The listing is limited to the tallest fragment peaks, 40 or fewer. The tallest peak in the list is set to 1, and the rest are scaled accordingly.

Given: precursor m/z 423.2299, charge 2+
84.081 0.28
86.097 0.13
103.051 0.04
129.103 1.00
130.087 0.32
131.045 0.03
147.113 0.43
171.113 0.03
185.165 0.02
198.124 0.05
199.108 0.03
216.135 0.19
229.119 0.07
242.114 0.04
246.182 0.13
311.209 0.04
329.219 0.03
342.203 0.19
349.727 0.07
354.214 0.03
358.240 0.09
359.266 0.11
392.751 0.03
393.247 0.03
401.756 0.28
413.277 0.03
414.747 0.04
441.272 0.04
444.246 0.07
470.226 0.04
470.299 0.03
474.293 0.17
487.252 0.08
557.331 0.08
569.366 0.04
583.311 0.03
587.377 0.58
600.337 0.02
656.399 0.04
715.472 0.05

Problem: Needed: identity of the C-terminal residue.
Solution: The residue is lysine (K).

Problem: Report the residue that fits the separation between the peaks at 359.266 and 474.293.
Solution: Observed 115.027, residue mass 115.027, matched to aspartate (D).

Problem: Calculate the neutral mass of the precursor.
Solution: With 1.00728 as the proton mass, (m/z − 1.00728) × 2 = 844.445 Da.

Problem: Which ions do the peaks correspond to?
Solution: Imm-K-NH3 84.081; Imm-L/I 86.097; y1-H2O 129.103; y1-NH3 130.087; y1 147.113; y3 359.266; int. LDVL 441.272; y4 474.293; y5-H2O 569.366; y5 587.377; y6-H2O 656.399

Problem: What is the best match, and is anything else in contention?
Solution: [Acetyl]-ESLDVLK, probability 90%

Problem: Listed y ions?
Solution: y1, y3, y4 and y5.

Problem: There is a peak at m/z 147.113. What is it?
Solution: The ion y1 gives the peak at m/z 147.113; it corresponds to the last residue (K), charge 1+.